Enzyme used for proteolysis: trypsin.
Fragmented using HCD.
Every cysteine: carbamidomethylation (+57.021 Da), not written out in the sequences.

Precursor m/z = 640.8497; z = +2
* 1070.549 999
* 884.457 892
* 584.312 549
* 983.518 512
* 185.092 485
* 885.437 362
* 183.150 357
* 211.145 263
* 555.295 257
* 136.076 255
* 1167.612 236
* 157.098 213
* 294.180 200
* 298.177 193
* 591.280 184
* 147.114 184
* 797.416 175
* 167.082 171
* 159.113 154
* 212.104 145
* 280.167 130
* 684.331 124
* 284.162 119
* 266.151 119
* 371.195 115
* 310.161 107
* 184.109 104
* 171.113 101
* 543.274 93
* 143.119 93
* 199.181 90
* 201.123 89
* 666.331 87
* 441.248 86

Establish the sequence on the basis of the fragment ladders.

Precursor: m/z 640.8497; charge: 2+; neutral mass: 1279.685 Da.

y ions read from the C-terminal end; the starting point is water plus a proton (19.018):
y1 147.114: +128.096 = K
y2 294.180: +147.066 = F
y3 441.248: +147.068 = F
y4 555.295: +114.047 = N
y5 684.331: +129.036 = E
y6 797.416: +113.085 = L/I
y7 884.457: +87.041 = S
y8 983.518: +99.061 = V
y9 1070.549: +87.031 = S
y10 1167.612: +97.063 = P
Intact peptide (MH+) less the final y ion: 113.08 = L/I

b series, N-terminal residue first, counted from a proton (1.007):
b2 211.145: +210.138 = a gap that may be L/I + P (this step gives no order)
b3 298.177: +87.032 = S

The matching peptide is LPSVSLENFFK; 1279.681 Da is its calculated mass. The ladders do not distinguish L from I.

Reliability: 99%
Fragment annotation: y1+ = 147.114; y2+ = 294.180; y3+ = 441.248; y4+ = 555.295; y5+ = 684.331; y6+ = 797.416; y7+ = 884.457; y8+ = 983.518; y9+ = 1070.549; y10+ = 1167.612; y10++ = 584.312; b2+ = 211.145; b3+ = 298.177; y5-H2O+ = 666.331; b3-H2O+ = 280.167; a2+ = 183.150; int(PS-CO) = 157.098; int(PS-H2O) = 167.082; int(PS) = 185.092; int(SL) = 201.123; int(PSV-H2O) = 266.151; int(PSV) = 284.162; int(PSVS) = 371.195